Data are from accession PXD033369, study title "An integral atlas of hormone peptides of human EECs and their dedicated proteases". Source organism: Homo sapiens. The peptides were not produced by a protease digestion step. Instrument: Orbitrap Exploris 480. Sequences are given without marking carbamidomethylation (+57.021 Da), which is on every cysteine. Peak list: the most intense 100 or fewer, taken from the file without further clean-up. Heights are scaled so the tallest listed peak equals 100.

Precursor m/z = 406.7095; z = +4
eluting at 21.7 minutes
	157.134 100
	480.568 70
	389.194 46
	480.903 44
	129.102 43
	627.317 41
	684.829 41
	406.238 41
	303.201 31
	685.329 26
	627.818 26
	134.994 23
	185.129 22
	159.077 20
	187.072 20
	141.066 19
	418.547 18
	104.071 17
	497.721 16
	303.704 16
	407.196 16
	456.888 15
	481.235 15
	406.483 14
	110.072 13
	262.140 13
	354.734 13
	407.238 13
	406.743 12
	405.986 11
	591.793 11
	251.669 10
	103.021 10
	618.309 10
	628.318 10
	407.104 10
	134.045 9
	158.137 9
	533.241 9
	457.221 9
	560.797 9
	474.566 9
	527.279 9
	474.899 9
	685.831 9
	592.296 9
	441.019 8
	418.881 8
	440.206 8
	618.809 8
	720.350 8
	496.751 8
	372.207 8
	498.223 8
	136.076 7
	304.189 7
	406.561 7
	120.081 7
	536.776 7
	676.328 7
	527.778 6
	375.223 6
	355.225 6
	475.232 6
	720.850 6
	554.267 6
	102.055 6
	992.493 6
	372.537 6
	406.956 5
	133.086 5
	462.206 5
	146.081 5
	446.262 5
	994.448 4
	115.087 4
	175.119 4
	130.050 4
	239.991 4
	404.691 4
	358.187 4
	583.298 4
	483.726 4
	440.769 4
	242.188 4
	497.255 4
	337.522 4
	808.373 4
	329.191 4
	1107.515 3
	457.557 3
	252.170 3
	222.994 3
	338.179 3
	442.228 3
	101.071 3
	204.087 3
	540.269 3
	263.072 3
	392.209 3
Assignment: AIADAEQRGEHALKD, probability 99%
Calculated mass: 1622.8012 Da | Error: +4.7 ppm | Share of listed intensity explained: 51% | Bonds covered: 9 of 14 | From protein: Keratin, type II cytoskeletal 2 epidermal (KRT2, P35908) | Protein positions: 423-437 | Species: Homo sapiens | Residues the ladder does not order: A1-I2, Q7-H11
Interpreted peaks: 101.071 is immonium Q; 102.055 is immonium E; 110.072 is immonium H; 134.045 is y1; 157.134 is a2; 158.137 is a2 13C; 159.077 is internal AD-CO; 185.129 is b2; 187.072 is internal AD; 242.188 is internal LK; 262.140 is y2; 375.223 is y3; 418.547 is y11³⁺; 418.881 is y11³⁺ 13C; 442.228 is b5; 446.262 is y4; 456.888 is y12³⁺; 457.221 is y12³⁺ 13C; 457.557 is y12³⁺ 13C2; 480.568 is y13³⁺; 480.903 is y13³⁺ 13C; 481.235 is y13³⁺ 13C2; 527.279 is y9²⁺; 527.778 is y9²⁺ 13C; 591.793 is y10²⁺; 592.296 is y10²⁺ 13C; 618.309 is y11-H2O²⁺; 618.809 is y11-H2O²⁺ 13C; 627.317 is y11²⁺; 627.818 is y11²⁺ 13C; 628.318 is y11²⁺ 13C2; 684.829 is y12²⁺; 685.329 is y12²⁺ 13C; 685.831 is y12²⁺ 13C2; 720.350 is y13²⁺; 720.850 is y13²⁺ 13C